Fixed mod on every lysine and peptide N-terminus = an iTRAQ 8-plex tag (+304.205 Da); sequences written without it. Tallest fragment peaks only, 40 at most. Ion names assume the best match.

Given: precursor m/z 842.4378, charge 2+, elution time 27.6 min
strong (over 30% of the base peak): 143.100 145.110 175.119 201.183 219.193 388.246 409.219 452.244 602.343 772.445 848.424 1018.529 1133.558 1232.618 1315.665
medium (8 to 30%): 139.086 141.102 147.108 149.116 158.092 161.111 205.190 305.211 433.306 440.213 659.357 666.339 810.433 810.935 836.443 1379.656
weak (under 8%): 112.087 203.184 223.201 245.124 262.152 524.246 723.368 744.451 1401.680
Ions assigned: 1018.529 = y9, 409.219 = y3, 848.424 = y7, 452.244 = b1, 175.119 = y1, 602.343 = b3-CH4SO, 772.445 = b5-CH4SO, 1232.618 = y11, 1133.558 = y10, 440.213 = internal PIND, 305.211 = whole tag, 836.443 = b5, 810.935 = precursor-CH4SO++ M+1, 810.433 = precursor-CH4SO++, 666.339 = b3, 158.092 = y1-NH3, 245.124 = y2-NH3, 112.087 = R-NH3 immonium, 524.246 = y4, 262.152 = y2, 723.368 = b4
Assignment: M(+15.99)VDGLPINDFSR, 99%
Mods: oxidation on M1
Theoretical neutral mass: 1682.8605 Da
Error: +0.3 ppm
Intensity explained: 58%
Cleavages seen: 9 of 11
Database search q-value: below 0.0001
Measured neutral mass: 1682.861 Da
Residues whose order the peaks leave open: P6-N8

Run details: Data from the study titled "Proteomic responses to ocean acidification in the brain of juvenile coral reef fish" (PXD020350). The sample material stems from Acanthochromis polyacanthus. Conditions of this sample: material: whole brain; time: juvenile, 5 weeks old; extract: protein, tryptic peptides, SCX fractionated; mixed channels: control and elevated CO2 (short-term, long-term, inter-generational) for sensitive and tolerant parental phenotypes. Proteolysis: trypsin. The peptides were measured on Q Exactive HF.